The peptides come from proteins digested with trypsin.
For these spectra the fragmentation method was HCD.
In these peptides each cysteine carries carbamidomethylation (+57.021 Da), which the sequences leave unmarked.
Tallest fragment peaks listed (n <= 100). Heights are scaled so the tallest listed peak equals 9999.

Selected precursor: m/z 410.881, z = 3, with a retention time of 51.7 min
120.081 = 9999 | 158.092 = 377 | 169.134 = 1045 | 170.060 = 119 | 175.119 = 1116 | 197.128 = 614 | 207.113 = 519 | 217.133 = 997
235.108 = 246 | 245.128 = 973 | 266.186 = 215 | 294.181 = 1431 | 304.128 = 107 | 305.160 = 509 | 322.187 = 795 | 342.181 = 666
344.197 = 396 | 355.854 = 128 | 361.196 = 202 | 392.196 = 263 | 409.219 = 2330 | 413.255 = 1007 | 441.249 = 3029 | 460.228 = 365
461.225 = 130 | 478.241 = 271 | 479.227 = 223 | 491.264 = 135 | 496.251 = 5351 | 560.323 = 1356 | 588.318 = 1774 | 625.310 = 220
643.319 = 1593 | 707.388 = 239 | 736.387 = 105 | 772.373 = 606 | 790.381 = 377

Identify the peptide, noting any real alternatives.
FPPVFFSSFR - near certain

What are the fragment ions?
120.081 (imm(F)); 496.251 (y4); 441.249 (b4); 409.219 (y3); 588.318 (b5); 643.319 (y5); 294.181 (internal PPV); 560.323 (a5); 175.119 (y1); 169.134 (internal PV-CO); 413.255 (a4); 217.133 (a2); 245.128 (b2); 322.187 (y2); 342.181 (b3); 197.128 (internal PV); 772.373 (y6-H2O); 207.113 (internal FS-CO); 305.160 (y2-NH3); 344.197 (internal PVF); 158.092 (y1-NH3); 790.381 (y6); 478.241 (y4-H2O); 392.196 (y3-NH3); 235.108 (internal FS); 479.227 (y4-NH3); 625.310 (y5-H2O); 491.264 (internal PVFF)

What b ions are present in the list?
b2, b3, b4 and b5.

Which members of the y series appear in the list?
y1, y2, y3, y4, y5 and y6.

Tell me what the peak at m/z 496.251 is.
Ion y4 is the peak at m/z 496.251: the last 4 residues (SSFR), charge 1+.

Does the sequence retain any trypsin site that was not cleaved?
No missed sites.